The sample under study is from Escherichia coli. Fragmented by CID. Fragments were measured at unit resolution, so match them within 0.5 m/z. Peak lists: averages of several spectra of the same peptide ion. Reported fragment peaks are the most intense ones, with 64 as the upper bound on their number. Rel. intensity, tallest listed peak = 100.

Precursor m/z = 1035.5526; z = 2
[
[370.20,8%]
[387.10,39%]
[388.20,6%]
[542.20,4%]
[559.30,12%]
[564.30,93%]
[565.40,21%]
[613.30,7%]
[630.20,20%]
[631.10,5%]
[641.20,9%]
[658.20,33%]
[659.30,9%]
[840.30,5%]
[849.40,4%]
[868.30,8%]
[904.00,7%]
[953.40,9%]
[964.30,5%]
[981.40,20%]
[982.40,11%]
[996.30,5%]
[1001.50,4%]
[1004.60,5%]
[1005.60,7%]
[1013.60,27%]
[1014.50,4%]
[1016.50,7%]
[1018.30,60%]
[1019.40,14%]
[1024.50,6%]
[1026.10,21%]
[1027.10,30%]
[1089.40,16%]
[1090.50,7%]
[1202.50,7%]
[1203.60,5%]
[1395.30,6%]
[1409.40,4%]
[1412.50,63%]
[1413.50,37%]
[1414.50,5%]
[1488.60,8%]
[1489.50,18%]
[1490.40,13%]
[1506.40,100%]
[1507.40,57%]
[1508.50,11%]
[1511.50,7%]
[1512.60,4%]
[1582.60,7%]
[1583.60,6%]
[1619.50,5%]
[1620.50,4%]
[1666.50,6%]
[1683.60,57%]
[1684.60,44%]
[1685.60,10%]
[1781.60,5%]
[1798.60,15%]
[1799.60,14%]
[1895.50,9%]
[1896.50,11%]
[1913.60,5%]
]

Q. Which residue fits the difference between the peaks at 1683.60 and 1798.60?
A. The gap is 115.00, which matches aspartate (D), residue mass 115.03.

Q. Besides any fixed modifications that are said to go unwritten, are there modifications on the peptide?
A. None.

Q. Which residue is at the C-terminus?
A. Arginine (R)

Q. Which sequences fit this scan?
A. RDDTAVPLLAPNQDIYLR (prob. 99%)

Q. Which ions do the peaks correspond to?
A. 370.20: b3-NH3+ | 387.10: b3+ | 388.20: b3+ isotope | 542.20: b5-NH3+ | 559.30: b5+ | 564.30: y4+ | 565.40: y4+ isotope | 630.20: a6+ | 641.20: b6-NH3+ | 658.20: b6+ | 659.30: b6+ isotope | 840.30: a8+ | 868.30: b8+ | 953.40: a9+ | 964.30: b9-NH3+ | 981.40: b9+ | 982.40: b9+ isotope | 1001.50: y8-NH3+ | 1018.30: y8+ | 1019.40: y8+ isotope | 1024.50: a10+ | 1026.10: precursor-H2O++ | 1089.40: y9+ | 1090.50: y9+ isotope | 1202.50: y10+ | 1203.60: y10+ isotope | 1412.50: y12+ | 1413.50: y12+ isotope | 1488.60: b14-H2O+ | 1489.50: b14-NH3+ | 1490.40: b14-NH3+ isotope | 1506.40: b14+ | 1507.40: b14+ isotope | 1582.60: y14+ | 1583.60: y14+ isotope | 1619.50: b15+ | 1620.50: b15+ isotope | 1683.60: y15+ | 1684.60: y15+ isotope | 1798.60: y16+ | 1799.60: y16+ isotope

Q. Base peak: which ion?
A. The ion b14+ accounts for m/z 1506.40: the first 14 residues (RDDTAVPLLAPNQD), charge 1+.

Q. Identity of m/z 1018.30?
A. That's y8+ at m/z 1018.30, in other words the last 8 residues (PNQDIYLR), charge 1+.

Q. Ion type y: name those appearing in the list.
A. y4, y8, y9, y10, y12, y14, y15 and y16.